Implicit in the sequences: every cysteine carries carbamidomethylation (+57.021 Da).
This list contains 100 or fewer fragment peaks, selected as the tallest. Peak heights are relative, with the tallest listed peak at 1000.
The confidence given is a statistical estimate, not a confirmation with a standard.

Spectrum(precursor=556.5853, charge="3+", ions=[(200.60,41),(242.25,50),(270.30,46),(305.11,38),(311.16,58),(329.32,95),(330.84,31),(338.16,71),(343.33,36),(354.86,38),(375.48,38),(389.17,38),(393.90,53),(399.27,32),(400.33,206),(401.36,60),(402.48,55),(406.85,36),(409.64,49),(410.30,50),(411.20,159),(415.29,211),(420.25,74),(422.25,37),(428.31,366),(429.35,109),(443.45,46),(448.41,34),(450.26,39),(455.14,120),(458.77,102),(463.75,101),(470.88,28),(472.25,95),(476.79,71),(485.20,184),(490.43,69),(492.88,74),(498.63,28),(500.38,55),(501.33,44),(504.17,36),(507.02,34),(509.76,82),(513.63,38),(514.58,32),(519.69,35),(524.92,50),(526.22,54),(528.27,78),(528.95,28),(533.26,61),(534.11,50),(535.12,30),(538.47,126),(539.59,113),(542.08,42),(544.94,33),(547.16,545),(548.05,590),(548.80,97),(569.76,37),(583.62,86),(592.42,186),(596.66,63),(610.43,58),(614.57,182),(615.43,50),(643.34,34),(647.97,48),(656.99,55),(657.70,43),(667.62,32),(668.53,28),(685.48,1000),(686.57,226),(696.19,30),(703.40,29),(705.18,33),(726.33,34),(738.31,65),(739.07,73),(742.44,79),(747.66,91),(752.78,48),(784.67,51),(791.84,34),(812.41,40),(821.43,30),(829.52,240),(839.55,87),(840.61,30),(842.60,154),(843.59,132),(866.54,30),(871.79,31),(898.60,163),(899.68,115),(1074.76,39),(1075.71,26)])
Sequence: NHNGDTSISQEFYR - near certain
Mods: none; Mass error: +0.3 ppm; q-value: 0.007; Protein match: Probable alpha/beta-glucosidase agdC (M408DRAFT_328656, A0A0C2XLJ6); Protein positions: 615-628; Species: Serendipita vermifera; Residues whose order the peaks leave open: N1-D5, T6-I8, F12-Y13
Marked peaks: 485.20 (y3) | 614.57 (y4) | 742.44 (y5) | 829.52 (y6) | 415.29 (y6^2) | 538.47 (b5) | 839.55 (b8) | 592.42 (b11^2) | 747.66 (b13^2) | 455.14 (b9-18^2) | 583.62 (b11-18^2) | 615.43 (y4+i) | 840.61 (b8+i)

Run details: The biological source of the sample is Serendipita vermifera MAFF 305830. Sample details: method: 2D LC-MS/MS, LTQ Orbitrap. Protease: trypsin. Expect fragment mass errors of up to 0.5 m/z.